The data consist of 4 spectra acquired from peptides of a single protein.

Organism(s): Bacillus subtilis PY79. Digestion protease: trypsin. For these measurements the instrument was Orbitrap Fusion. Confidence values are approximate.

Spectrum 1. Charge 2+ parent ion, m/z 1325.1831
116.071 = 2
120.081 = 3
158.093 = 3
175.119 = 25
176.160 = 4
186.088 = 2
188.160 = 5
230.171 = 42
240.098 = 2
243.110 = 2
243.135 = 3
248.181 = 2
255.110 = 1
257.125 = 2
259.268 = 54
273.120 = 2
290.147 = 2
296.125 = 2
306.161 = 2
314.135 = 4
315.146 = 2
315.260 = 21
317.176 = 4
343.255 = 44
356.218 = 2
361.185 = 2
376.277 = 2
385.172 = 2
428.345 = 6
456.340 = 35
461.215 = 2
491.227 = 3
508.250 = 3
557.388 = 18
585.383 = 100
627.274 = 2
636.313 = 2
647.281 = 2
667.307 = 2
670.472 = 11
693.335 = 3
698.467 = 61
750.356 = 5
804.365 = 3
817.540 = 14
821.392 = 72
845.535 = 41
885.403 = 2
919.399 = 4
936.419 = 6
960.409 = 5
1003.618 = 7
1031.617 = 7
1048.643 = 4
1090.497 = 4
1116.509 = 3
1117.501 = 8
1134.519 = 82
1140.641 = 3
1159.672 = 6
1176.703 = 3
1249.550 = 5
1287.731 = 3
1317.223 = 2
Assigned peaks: {"y1 +R": 175.119, "y2 +D": 290.147, "y3 +A": 361.185, "y4 +F": 508.250, "y5 +Q": 636.313, "y6 +G": 693.335, "y7 +G": 750.356, "y8 +A": 821.392, "y9 +D": 936.419, "y11 +PT": 1134.519, "y12 +D": 1249.550, "b1 +(+229.16)-L": 343.255, "b2 +L": 456.340, "b3 +E": 585.383, "b4 +L": 698.467, "b5 +F": 845.535, "b6 +W": 1031.617, "b7 +Q": 1159.672, "b8 +Q": 1287.731, "y1-NH3": 158.093, "y2-NH3": 273.120, "y4-NH3": 491.227, "y8-NH3": 804.365, "y9-NH3": 919.399, "y11-H2O": 1116.509, "y11-NH3": 1117.501, "a1": 315.260, "a2": 428.345, "a3": 557.388, "a4": 670.472, "a5": 817.540, "a6": 1003.618, "int GQ": 186.088, "int GGQ": 243.110, "int LE": 243.135, "int QQ": 257.125, "int DPT-H2O": 296.125, "int DPT": 314.135, "int WQ": 315.146, "int LEL": 356.218, "int PTDA": 385.172, "imm. F": 120.081, "intact tag": 230.171}
ID: (+229.16)-LLELFWQQIDPTDAGGQFADR (confidence 99%)

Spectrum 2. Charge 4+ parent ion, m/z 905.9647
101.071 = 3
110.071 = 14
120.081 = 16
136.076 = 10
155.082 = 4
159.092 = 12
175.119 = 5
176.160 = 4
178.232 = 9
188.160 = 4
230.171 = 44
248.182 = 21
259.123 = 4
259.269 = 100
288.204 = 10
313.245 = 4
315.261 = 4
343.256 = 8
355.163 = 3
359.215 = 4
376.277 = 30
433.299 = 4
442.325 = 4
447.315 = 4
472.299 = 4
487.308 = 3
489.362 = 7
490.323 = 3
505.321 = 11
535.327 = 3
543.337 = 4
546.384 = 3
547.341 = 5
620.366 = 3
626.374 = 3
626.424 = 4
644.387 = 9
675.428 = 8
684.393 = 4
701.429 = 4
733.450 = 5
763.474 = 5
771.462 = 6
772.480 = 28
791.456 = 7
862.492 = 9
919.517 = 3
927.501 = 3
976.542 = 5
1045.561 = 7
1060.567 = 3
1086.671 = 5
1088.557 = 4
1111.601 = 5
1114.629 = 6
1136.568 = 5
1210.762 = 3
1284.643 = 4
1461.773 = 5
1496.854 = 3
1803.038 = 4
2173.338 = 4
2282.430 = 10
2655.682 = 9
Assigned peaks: {"y1 +K(+229.16)": 376.277, "y2 +E": 505.321, "y4 +GI": 675.428, "y5 +P": 772.480, "b1 +(+229.16)-E": 359.215, "b2 +I": 472.299, "b3 +A": 543.337, "b4 +T": 644.387, "b5 +F": 791.456, "b6 +A": 862.492, "b7 +G": 919.517, "b8 +G": 976.542, "b9 +C(+57.02)": 1136.568, "y2-H2O": 487.308, "b4-H2O": 626.374, "int EQP": 355.163, "int M(+15.99)VK(+229.16)P": 701.429, "imm. Q": 101.071, "imm. F": 120.081, "imm. W": 159.092, "intact tag": 230.171}
ID: (+229.16)-EIATFAGGC(+57.02)FWC(+57.02)M(+15.99)VK(+229.16)PFDEQPGIEK(+229.16) (confidence 99%)

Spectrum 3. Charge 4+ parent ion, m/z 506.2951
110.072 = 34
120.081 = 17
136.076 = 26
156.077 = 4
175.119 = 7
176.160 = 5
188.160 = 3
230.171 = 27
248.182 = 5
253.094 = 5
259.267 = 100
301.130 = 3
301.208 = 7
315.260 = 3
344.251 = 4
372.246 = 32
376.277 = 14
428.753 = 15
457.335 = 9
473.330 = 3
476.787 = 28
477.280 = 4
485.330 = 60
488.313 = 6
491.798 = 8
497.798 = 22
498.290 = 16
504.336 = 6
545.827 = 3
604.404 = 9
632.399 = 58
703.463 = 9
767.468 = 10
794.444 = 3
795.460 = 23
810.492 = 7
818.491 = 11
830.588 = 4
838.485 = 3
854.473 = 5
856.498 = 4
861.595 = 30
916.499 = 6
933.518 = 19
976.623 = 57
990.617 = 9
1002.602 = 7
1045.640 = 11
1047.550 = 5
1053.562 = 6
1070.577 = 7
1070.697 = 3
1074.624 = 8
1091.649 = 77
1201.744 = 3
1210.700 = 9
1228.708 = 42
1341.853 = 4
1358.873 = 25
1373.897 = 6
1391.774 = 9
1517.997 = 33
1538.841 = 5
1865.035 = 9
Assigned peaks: {"y1 +K(+229.16)": 376.277, "y2 +Q": 504.336, "y3 +K(+229.16)": 861.595, "y4 +D": 976.623, "b1 +(+229.16)-A": 301.208, "b2 +A": 372.246, "b3 +I": 485.330, "b4 +F": 632.399, "b5 +Y": 795.460, "y6-NH3": 1210.700, "a2": 344.251, "a3": 457.335, "a4": 604.404, "a5": 767.468, "imm. H": 110.072, "imm. F": 120.081, "imm. Y": 136.076, "intact tag": 230.171}
ID: (+229.16)-AAIFYHNDK(+229.16)QK(+229.16) (confidence 90%)

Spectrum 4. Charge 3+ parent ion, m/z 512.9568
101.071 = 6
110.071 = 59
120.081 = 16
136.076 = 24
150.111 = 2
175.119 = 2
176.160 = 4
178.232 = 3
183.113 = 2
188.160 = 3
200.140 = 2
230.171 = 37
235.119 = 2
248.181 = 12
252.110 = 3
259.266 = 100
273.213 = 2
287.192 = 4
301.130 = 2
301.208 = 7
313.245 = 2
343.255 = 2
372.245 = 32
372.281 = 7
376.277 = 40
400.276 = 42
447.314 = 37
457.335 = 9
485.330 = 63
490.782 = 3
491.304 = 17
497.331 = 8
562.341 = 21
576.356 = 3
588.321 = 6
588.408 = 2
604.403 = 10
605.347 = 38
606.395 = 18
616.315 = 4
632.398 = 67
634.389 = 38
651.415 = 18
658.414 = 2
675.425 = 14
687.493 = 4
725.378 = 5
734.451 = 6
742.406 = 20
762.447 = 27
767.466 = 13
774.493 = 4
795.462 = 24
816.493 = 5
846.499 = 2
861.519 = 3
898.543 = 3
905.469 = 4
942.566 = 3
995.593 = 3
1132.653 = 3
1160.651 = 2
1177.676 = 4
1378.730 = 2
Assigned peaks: {"y1 +K(+229.16)": 376.277, "y2 +D": 491.304, "y3 +N": 605.347, "y4 +H": 742.406, "y5 +Y": 905.469, "b1 +(+229.16)-A": 301.208, "b2 +A": 372.245, "b3 +I": 485.330, "b4 +F": 632.398, "b5 +Y": 795.462, "y3-NH3": 588.321, "y4-NH3": 725.378, "a1": 273.213, "a3": 457.335, "a4": 604.403, "a5": 767.466, "int HN": 252.110, "int YH": 301.130, "imm. H": 110.071, "imm. F": 120.081, "imm. Y": 136.076, "intact tag": 230.171}
ID: (+229.16)-AAIFYHNDK(+229.16) (confidence 99%)

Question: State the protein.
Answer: Peptide methionine sulfoxide reductase MsrA (msrA, P54154).

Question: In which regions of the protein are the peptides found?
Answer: EIATFAGGCFWCMVKPFDEQPGIEK (6-30), LLELFWQQIDPTDAGGQFADR (73-93), AAIFYHNDK (99-107), AAIFYHNDKQK (99-109).

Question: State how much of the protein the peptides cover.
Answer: 32% of the sequence (57 out of 177 residues).